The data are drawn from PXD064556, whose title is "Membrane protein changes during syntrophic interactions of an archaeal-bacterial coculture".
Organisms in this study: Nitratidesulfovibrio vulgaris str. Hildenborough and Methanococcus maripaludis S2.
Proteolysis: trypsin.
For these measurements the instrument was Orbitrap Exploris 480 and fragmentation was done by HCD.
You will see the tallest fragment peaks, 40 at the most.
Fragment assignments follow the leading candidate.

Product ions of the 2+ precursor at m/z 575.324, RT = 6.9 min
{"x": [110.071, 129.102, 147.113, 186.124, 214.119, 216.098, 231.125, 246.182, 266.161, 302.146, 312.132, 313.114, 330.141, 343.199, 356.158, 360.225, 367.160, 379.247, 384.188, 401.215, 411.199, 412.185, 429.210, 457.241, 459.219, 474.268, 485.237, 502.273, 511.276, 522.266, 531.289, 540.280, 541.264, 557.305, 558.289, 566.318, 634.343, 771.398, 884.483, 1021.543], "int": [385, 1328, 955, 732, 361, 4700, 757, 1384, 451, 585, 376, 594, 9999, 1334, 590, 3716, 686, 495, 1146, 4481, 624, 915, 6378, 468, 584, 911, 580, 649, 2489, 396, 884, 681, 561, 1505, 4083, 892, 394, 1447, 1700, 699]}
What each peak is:
- immonium H, 110.071
- y1-18, 129.102
- y1, 147.113
- b2, 266.161
- b3, 379.247
- b8^2, 502.273
- y8^2, 511.276
- precursor-18^2, 566.318
- y5, 634.343
- y6, 771.398
- y7, 884.483
- y8, 1021.543
Putative peptide: KHIHTEKEK (high)
Molecular formula: C50H84N16O15
Calculated mass: 1148.6302 Da
Intensity explained: 19%
Organism: Methanococcus maripaludis
Neutral mass: 1148.633 Da
Stretches of unproven order: T5-E8